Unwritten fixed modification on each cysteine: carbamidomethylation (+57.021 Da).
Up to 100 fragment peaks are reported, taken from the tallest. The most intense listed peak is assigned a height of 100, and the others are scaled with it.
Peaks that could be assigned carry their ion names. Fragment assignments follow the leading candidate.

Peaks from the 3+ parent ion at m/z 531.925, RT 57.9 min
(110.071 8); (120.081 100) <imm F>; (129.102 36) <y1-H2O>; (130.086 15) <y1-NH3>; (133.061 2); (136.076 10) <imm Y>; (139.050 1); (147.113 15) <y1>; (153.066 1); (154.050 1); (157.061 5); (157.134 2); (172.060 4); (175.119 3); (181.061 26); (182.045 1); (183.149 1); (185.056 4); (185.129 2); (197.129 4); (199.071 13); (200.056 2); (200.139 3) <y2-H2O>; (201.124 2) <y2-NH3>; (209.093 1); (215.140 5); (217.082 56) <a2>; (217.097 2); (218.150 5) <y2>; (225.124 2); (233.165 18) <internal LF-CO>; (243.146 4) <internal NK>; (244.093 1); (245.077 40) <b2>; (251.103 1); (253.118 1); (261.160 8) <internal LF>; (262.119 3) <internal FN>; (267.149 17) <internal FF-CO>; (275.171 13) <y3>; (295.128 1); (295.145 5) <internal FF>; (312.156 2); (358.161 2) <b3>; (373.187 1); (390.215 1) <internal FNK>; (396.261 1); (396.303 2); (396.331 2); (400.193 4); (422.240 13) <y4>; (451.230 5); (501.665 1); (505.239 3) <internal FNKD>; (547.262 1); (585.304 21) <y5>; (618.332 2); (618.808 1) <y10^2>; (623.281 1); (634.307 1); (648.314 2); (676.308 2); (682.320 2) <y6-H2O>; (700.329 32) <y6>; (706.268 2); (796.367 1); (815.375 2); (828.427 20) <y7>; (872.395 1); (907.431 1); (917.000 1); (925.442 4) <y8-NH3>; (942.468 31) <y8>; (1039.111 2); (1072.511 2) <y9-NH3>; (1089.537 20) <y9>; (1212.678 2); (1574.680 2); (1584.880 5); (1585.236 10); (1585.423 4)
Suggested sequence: DELFFNKDYFGAK - 0.99
Modified residues: none
Calculated monoisotopic mass: 1592.7511 Da
Share of listed intensity explained: 76%
Species: Schistosoma mansoni

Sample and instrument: Taxon: Schistosoma mansoni. Sample details: material: esophageal fragment; time: adult, 45 days after mouse infection. Digested with trypsin.